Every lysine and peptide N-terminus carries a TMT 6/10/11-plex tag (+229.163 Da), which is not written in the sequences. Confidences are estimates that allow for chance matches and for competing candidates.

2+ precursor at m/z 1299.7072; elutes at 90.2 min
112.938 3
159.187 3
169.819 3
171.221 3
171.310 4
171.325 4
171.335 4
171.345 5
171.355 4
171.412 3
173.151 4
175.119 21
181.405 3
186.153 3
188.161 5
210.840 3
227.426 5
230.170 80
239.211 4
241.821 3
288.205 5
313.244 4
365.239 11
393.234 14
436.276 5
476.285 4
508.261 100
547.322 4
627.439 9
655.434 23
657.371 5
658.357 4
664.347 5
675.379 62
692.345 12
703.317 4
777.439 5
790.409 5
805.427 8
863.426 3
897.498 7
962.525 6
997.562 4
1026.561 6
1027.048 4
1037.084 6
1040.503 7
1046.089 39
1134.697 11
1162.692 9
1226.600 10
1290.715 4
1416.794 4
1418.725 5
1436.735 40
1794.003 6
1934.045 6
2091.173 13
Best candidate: YDPSLKPLSVSYDQATSLR, probability 90%
Modified residues: only the fixed ones | Calculated mass: 2597.4107 Da | Matched intensity: 83% | Organism: Homo sapiens | Order taken from the database: P7-L8, S9-V10, S11-Y12, T16-S17
Annotated peaks:
112.938 3 unknown
159.187 3 unknown
169.819 3 unknown
171.221 3 unknown
171.310 4 unknown
171.325 4 unknown
171.335 4 unknown
171.345 5 unknown
171.355 4 unknown
171.412 3 unknown
173.151 4 unknown
175.119 21 y1
181.405 3 unknown
186.153 3 unknown
188.161 5 unknown
210.840 3 unknown
227.426 5 unknown
230.170 80 whole tag
239.211 4 unknown
241.821 3 unknown
288.205 5 y2
313.244 4 unknown
365.239 11 a1
393.234 14 b1
436.276 5 unknown
476.285 4 y4
508.261 100 b2
547.322 4 y5
627.439 9 unknown
655.434 23 PSLK internal
657.371 5 y6-H2O
658.357 4 y6-NH3
664.347 5 a4
675.379 62 y6
692.345 12 b4
703.317 4 unknown
777.439 5 a5
790.409 5 y7
805.427 8 b5
863.426 3 unknown
897.498 7 y14++
962.525 6 b13++
997.562 4 y16++
1026.561 6 b14++
1027.048 4 unknown
1037.084 6 y17-H2O++
1040.503 7 y9
1046.089 39 y17++
1134.697 11 a6
1162.692 9 b6
1226.600 10 y11
1290.715 4 precursor-H2O++
1416.794 4 unknown
1418.725 5 y13-H2O
1436.735 40 y13
1794.003 6 y14
1934.045 6 unknown
2091.173 13 y17

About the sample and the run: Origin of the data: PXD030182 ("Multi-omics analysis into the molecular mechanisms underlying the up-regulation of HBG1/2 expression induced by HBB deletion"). The sample is from Homo sapiens. Sample details: strain: HUDEP2; material: cells; mixed conditions: wild type and HBB knockout. The peptides result from digestion with trypsin. The peptide ions were fragmented by HCD; the mass spectrometer was LTQ Orbitrap.